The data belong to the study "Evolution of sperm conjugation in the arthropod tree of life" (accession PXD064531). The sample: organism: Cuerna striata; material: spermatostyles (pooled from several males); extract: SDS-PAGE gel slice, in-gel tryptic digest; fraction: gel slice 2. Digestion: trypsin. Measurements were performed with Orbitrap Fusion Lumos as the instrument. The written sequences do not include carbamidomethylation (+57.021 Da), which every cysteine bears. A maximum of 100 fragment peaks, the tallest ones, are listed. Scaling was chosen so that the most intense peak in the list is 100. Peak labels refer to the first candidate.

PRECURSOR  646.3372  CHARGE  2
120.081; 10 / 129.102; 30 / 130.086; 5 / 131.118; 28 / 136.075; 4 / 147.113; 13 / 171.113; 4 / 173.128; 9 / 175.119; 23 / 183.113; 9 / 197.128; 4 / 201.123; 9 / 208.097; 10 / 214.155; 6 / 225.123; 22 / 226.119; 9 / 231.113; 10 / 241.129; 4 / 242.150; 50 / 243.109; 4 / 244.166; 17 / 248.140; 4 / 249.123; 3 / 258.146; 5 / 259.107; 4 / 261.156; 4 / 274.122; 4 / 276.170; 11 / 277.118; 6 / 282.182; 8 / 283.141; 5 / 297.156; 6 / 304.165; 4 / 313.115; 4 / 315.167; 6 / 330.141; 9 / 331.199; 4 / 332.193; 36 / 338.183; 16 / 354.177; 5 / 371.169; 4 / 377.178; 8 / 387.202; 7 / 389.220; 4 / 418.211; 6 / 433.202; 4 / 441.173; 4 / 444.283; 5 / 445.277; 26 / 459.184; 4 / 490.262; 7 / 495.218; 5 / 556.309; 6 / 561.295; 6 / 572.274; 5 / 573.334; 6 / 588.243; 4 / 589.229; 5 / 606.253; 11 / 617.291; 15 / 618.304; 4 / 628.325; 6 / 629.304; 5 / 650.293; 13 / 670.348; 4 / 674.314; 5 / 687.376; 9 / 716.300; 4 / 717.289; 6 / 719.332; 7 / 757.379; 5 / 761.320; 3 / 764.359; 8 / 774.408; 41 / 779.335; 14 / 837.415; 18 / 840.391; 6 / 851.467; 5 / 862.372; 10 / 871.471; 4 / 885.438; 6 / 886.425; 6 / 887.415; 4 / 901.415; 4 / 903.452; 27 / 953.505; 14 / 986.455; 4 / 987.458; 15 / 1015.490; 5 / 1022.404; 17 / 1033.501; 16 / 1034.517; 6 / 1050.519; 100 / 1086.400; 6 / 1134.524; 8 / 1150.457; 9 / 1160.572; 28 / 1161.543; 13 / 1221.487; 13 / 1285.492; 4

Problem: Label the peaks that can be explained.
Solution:
147.113: y1
332.193: y3
445.277: y4
573.334: y5
687.376: y6
774.408: y7
903.452: y8
1050.519: y9
242.150: b2
389.220: b3
719.332: b6
129.102: y1-18
130.086: y1-17
258.146: y2-17
315.167: y3-17
556.309: y5-17
670.348: y6-17
757.379: y7-17
885.438: y8-18
886.425: y8-17
1033.501: y9-17
1160.572: y10-18
1161.543: y10-17
225.123: b2-17
214.155: a2
171.113: int. IG
243.109: int. NQ
249.123: int. FE-28
259.107: int. FE-18
277.118: int. FE
330.141: int. SNQ
459.184: int. ESNQ
120.081: Imm-F

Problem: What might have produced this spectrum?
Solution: IQFESNQIGQK (prob. 99%)

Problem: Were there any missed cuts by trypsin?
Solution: Missed sites: 0.

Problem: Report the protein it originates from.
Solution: Uncharacterized protein (g.38413, A0A1B6EIC6, Cuerna arida), residues 538 to 548; number of other genes with the same peptide: 1.